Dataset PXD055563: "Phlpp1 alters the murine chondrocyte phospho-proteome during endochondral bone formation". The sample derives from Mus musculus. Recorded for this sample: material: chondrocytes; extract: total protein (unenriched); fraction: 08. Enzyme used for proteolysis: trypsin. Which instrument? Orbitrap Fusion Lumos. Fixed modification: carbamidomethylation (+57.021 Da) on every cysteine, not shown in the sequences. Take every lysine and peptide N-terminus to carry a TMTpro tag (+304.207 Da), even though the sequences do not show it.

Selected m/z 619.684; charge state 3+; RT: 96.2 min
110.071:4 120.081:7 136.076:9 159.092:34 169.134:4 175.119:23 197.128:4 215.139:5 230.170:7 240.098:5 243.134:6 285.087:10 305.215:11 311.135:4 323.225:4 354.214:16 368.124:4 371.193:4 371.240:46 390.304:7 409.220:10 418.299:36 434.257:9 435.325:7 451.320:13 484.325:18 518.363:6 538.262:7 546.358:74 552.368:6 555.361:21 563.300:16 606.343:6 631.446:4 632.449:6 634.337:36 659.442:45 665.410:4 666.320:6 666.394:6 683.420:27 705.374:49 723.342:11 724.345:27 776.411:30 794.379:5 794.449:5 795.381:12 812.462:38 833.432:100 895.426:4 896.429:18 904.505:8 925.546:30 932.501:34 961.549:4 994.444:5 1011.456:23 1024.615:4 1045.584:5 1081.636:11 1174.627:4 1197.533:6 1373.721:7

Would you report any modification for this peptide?
No, nothing to report.

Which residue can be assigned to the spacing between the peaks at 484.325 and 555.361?
Delta = 71.036; match: alanine (A) (residue mass 71.037).

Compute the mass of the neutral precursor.
1856.030 Da, i.e. (m/z − 1.00728) × 3.

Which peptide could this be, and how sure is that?
EEAAAGVLEQAIPVR
Match confidence: high

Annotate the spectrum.
169.134: int. PV-CO | 175.119: y1 | 197.128: int. PV | 215.139: int. LE-CO | 243.134: int. LE | 305.215: intact tag | 354.214: y3-NH3 | 371.193: int. LEQ | 371.240: y3 | 434.257: b1 | 484.325: y4 | 555.361: y5 | 563.300: b2 | 606.343: a3 | 634.337: b3 | 666.394: y6-NH3 | 683.420: y6 | 705.374: b4 | 776.411: b5 | 794.449: y7-H2O | 812.462: y7 | 833.432: b6 | 904.505: a7 | 925.546: y8 | 932.501: b7 | 1024.615: y9 | 1045.584: b8 | 1081.636: y10 | 1174.627: b9 | 1373.721: b11
Likely interfering peptide: LQIWDTAGQESFR (3+), giving 409.220: y3 | 538.262: y4 | 546.358: b2 | 659.442: b3 | 666.320: y5 | 723.342: y6 | 794.379: y7 | 895.426: y8